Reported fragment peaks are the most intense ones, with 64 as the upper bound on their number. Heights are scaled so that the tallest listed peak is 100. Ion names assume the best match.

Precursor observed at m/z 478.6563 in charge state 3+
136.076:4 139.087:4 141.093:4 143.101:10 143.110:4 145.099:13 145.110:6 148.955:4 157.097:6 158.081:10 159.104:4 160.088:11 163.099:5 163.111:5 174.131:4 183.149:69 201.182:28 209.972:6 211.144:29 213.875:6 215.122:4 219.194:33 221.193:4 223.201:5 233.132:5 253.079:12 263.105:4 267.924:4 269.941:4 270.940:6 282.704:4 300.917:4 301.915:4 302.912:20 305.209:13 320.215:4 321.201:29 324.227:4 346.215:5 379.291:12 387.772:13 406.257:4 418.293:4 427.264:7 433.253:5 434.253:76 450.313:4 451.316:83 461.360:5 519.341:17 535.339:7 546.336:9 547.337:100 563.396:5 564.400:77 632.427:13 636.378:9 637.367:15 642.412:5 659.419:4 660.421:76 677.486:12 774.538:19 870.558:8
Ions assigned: 451.316: y1 | 564.400: y2 | 282.704: y2++ | 677.486: y3 | 774.538: y4 | 387.772: y4++ | 434.253: b1 | 547.337: b2 | 660.421: b3 | 870.558: b5 | 642.412: b3-H2O | 406.257: a1 | 519.341: a2 | 632.427: a3 | 183.149: internal LP-CO | 211.144: internal LP | 324.227: internal LLP
Sequence: (itraq8)-ELLPILK(itraq8)
Chance of being right: 80%
Lower-ranked matches: none in contention
Measured neutral mass: 1432.947 Da

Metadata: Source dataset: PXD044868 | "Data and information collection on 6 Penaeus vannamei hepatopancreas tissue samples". Sample: Penaeus vannamei. Sample conditions: material: hepatopancreas; treatment: white spot syndrome virus infection; time: 12 h post infection. enzyme=trypsin. These spectra were measured on Q Exactive HF.